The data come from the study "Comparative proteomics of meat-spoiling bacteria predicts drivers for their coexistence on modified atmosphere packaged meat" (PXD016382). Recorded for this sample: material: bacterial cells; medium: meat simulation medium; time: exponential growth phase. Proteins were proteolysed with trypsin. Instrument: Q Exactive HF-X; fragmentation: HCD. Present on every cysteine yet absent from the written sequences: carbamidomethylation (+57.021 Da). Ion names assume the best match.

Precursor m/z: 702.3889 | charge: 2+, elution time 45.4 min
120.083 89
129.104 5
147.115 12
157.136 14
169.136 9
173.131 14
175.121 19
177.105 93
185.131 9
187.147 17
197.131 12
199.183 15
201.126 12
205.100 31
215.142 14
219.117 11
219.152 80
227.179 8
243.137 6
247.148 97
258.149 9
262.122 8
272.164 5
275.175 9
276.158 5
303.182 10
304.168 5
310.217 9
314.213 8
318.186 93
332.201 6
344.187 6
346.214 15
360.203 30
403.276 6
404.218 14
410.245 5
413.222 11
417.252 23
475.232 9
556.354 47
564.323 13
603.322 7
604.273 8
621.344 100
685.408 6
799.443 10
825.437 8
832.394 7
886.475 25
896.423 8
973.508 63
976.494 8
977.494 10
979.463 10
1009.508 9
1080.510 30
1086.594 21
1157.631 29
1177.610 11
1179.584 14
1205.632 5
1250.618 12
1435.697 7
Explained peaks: 147.12 is y1+, 275.18 is y2+, 346.21 is y3+, 556.35 is y5+, 799.44 is y7+, 886.48 is y8+, 973.51 is y9+, 1086.59 is y10+, 1157.63 is y11+, 247.15 is b2+, 318.19 is b3+, 129.10 is y1-H2O+, 258.15 is y2-NH3+, 219.15 is a2+, 157.14 is int. AL-CO, 173.13 is int. LS-CO, 185.13 is int. AL, 201.13 is int. LS, 219.12 is int. FA, 272.16 is int. ALS, 332.20 is int. FAL, 410.25 is int. PLAQ, 120.08 is immonium F
Proposed sequence: VFALSSNEPLAQK
Assignment confidence: confident, 99%
Mods: none
Calculated mass: 1402.7456 Da
Precursor error: +12.5 ppm
Matched intensity: 51%
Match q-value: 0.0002
From protein: Putative ribose-phosphate pyrophosphokinase (prs, A0A2X0S8N4)
Protein positions: 11-23
Species: Brochothrix thermosphacta
Stretches of unproven order: V1-F2, N7-E8, P9-L10